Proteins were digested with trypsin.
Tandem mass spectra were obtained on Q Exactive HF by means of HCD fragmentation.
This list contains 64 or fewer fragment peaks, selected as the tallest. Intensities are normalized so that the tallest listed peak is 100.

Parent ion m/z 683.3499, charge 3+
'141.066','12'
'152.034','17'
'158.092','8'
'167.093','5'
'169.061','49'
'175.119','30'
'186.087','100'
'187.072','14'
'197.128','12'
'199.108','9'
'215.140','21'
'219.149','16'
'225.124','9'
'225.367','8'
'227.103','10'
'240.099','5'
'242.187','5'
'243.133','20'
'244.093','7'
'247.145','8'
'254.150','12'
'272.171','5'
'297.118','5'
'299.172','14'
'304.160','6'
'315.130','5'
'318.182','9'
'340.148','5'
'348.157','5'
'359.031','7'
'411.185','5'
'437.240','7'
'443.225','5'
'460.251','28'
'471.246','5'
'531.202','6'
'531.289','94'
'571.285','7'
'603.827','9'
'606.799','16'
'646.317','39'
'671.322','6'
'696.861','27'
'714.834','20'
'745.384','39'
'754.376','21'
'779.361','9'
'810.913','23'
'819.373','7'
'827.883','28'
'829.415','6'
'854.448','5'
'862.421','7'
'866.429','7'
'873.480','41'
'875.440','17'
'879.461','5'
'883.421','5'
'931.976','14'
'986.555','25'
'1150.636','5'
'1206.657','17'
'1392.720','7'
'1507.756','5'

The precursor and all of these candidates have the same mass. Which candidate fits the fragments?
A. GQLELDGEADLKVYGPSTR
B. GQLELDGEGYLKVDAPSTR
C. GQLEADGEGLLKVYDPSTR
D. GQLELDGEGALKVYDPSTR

B
Looking at matched b and y ions, we get 13 for A, 19 for B, 7 for C and 13 for D.

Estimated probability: 99%
Interpreted peaks:
186.087,b2
531.289,y5
169.061,b2-NH3
873.480,y8
745.384,y7
646.317,y6
175.119,y1
460.251,y4
696.861,y13^2
986.555,y9
810.913,y15^2
215.140,internal LE-CO
754.376,y14^2
243.133,internal LE
1206.657,y11
875.440,y16^2
931.976,y17^2
299.172,b3
187.072,internal GE
225.124,internal LE-H2O
603.827,y11^2
158.092,a2
866.429,y16-H2O^2
437.240,y8^2
244.093,internal GEG
1392.720,y13
471.246,internal LELD
411.185,b4-NH3
443.225,y4-NH3
1507.756,y14
242.187,internal LK